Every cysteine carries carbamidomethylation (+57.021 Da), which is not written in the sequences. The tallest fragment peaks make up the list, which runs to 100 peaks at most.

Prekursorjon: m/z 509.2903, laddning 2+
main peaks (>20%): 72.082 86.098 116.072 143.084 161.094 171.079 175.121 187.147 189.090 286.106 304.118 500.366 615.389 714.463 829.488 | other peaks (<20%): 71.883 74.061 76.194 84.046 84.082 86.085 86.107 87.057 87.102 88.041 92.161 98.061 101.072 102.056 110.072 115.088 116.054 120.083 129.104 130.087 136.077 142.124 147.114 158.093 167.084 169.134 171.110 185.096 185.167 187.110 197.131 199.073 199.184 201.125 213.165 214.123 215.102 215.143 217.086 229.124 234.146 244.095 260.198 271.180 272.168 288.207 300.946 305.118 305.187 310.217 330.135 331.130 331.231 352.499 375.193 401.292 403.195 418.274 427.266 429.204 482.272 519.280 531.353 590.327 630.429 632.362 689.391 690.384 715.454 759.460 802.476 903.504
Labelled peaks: 175.121 y1 +R | 288.207 y2 +L | 401.292 y3 +I | 500.366 y4 +V | 615.389 y5 +D | 714.463 y6 +V | 829.488 y7 +D | 189.090 b2 +ST | 304.118 b3 +D | 158.093 y1-NH3 | 271.180 y2-NH3 | 171.079 b2-H2O | 286.106 b3-H2O | 161.094 a2 | 185.167 int VI-CO | 199.073 int TD-H2O | 213.165 int VI | 217.086 int TD | 330.135 int DVD | 429.204 int DVDV | 72.082 imm(V) | 74.061 imm(T) | 86.098 imm(L/I) | 88.041 imm(D) | 87.102 imm(L/I) isotope
Best hit: STDVDVILR (very strong, 99%)
Molecular formula: C43H76N12O16 | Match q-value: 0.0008 | Protein: Palmitoyl-protein thioesterase ABHD10, mitochondrial (ABHD10, Q9NUJ1) | Taxon: Homo sapiens | Measured neutral mass: 1016.566 Da | Residues the ladder does not order: S1-T2

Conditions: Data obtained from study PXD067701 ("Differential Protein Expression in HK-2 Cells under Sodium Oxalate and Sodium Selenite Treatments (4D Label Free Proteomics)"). In terms of species, the sample is from Homo sapiens. The sample: strain: HK-2; material: cells; treatment: sodium oxalate. The protein sample was treated with trypsin for digestion. Tandem mass spectra were obtained on Q Exactive by means of HCD fragmentation.